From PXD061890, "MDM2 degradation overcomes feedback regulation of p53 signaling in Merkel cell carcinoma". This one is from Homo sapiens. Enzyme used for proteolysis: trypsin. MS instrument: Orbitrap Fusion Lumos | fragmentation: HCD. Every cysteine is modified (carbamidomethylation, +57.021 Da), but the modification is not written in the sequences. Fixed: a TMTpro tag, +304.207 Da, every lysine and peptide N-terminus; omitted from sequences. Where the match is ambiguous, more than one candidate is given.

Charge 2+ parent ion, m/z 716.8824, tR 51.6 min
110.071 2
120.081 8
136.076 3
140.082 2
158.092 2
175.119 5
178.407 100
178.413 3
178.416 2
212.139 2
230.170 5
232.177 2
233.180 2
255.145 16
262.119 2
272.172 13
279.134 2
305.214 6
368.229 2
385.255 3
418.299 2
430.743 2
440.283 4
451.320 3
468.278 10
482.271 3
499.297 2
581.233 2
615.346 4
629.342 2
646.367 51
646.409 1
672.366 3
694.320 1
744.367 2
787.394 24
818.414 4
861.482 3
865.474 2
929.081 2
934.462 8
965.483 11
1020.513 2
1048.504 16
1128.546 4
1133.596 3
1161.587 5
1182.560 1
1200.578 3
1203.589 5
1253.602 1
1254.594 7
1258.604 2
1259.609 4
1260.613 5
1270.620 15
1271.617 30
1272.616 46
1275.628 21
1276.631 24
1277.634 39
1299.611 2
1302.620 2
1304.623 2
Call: YFGDFNLPR 0.99
Mods: only the fixed ones | Chemical formula: C62[13C]7H98N14[15N]2O17 | Matched intensity: 37% | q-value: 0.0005 | Protein match: Lupus La protein (SSB, P05455) | Location: 24-32 | Order not fixed by the main ion series: none
Labelled peaks:
- 646.367: y5
- 787.394: b4
- 1048.504: b6
- 255.145: y2-NH3
- 272.172: y2
- 965.483: y8
- 468.278: b1
- 120.081: immonium F
- 934.462: b5
- 305.214: tag ion
- 175.119: y1
- 1161.587: b7
- 818.414: y7
- 440.283: a1
- 615.346: b2
- 482.271: y4-NH3
- 1133.596: a7
- 672.366: b3
- 385.255: y3
- 136.076: immonium Y
- 368.229: y3-NH3
- 499.297: y4
- 158.092: y1-NH3
- 1020.513: a6
- 629.342: y5-NH3
- 744.367: y6-NH3